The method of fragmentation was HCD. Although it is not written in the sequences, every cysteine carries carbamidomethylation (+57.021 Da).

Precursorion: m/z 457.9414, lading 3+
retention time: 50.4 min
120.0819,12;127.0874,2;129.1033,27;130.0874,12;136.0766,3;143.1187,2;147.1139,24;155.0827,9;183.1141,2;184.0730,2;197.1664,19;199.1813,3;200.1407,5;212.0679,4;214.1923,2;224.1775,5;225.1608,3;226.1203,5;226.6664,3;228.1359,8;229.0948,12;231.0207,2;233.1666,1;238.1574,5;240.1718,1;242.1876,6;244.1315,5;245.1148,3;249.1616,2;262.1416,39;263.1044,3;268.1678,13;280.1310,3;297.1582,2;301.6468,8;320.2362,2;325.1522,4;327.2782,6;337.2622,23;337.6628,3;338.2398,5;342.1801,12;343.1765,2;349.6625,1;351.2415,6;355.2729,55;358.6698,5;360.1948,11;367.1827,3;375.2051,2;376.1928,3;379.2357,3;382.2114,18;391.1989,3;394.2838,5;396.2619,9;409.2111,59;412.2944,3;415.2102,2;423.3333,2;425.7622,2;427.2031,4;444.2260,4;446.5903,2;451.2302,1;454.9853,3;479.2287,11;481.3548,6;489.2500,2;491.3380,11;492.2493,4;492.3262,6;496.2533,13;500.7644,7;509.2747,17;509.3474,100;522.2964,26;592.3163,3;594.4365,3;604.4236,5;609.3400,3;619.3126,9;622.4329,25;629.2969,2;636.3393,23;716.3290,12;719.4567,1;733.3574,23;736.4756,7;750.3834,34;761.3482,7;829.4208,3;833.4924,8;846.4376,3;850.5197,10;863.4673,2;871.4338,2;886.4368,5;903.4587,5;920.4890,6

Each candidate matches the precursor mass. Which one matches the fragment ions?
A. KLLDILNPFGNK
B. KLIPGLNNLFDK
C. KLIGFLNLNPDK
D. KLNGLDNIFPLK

B

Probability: 99%
What each peak is: 120.0819 = imm. F | 127.0874 = int. PG-CO | 129.1033 = y1-H2O+ | 130.0874 = y1-NH3+ | 147.1139 = y1+ | 155.0827 = int. PG | 200.1407 = int. LN-CO | 214.1923 = a2+ | 224.1775 = b2-H2O+ | 225.1608 = b2-NH3+ | 226.6664 = b4++ | 228.1359 = int. LN | 229.0948 = int. NN | 242.1876 = b2+ | 244.1315 = y2-H2O+ | 245.1148 = y2-NH3+ | 262.1416 = y2+ | 263.1044 = int. FD | 268.1678 = int. IPG | 327.2782 = a3+ | 337.2622 = b3-H2O+ | 342.1801 = int. LNN | 355.2729 = b3+ | 367.1827 = y6-NH3++ | 375.2051 = int. NLF | 382.2114 = int. PGLN | 391.1989 = y3-H2O+ | 409.2111 = y3+ | 425.7622 = b8++ | 481.3548 = a5+ | 489.2500 = int. NNLF | 491.3380 = b5-H2O+ | 492.3262 = b5-NH3+ | 496.2533 = int. PGLNN | 500.7644 = y9-NH3++ | 509.2747 = y9++ | 509.3474 = b5+ | 522.2964 = y4+ | 594.4365 = a6+ | 604.4236 = b6-H2O+ | 609.3400 = int. PGLNNL | 619.3126 = y5-NH3+ | 622.4329 = b6+ | 636.3393 = y5+ | 733.3574 = y6-NH3+ | 736.4756 = b7+ | 750.3834 = y6+ | 833.4924 = b8-NH3+ | 846.4376 = y7-NH3+ | 850.5197 = b8+ | 863.4673 = y7+ | 903.4587 = y8-NH3+ | 920.4890 = y8+